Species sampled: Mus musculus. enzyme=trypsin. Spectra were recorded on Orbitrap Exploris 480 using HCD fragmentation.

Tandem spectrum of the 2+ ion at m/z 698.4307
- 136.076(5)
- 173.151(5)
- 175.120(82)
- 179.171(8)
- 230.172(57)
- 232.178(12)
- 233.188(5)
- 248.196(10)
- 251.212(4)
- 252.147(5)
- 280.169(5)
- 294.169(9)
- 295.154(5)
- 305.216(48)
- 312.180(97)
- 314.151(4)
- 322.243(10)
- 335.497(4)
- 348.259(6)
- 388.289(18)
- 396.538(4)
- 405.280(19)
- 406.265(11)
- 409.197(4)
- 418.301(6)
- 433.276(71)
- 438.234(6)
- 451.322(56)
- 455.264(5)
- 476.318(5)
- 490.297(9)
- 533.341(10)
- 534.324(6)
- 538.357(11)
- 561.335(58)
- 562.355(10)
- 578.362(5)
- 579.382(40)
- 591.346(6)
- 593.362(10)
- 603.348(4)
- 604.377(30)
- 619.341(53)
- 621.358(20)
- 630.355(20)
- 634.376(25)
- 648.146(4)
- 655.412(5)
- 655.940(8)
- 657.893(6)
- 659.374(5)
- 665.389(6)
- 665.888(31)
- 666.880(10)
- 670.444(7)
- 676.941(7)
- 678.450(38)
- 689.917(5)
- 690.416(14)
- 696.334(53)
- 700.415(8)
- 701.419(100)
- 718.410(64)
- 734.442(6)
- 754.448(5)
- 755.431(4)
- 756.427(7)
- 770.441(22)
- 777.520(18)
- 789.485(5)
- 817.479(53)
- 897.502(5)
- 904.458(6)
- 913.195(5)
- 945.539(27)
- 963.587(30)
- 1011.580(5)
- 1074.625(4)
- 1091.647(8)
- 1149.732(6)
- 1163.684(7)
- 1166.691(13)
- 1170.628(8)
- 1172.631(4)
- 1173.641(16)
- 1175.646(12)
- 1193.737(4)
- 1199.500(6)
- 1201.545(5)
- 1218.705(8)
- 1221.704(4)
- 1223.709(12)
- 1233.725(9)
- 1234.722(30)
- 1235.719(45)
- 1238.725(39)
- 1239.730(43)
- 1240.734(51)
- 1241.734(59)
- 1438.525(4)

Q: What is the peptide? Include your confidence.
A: (tmtpro)-QGEVVQK(tmtpro) (0.99)

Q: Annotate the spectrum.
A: 305.216 cleaved tag; 405.280 a1; 433.276 b1; 451.322 y1; 490.297 b2; 562.355 y2-NH3; 579.382 y2; 591.346 a3; 619.341 b3; 678.450 y3; 689.917 precursor-NH3²⁺; 690.416 a4; 718.410 b4; 777.520 y4; 789.485 a5; 817.479 b5; 945.539 b6; 963.587 y6

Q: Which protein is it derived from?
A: Negative elongation factor B (Nelfb, Q8C4Y3), residues 197 to 203.

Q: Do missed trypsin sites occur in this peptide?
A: It has none.

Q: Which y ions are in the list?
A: y1, y2, y3, y4 and y6.

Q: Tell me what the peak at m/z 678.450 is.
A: m/z 678.450 is y3: the last 3 residues (VQK), charge 1+.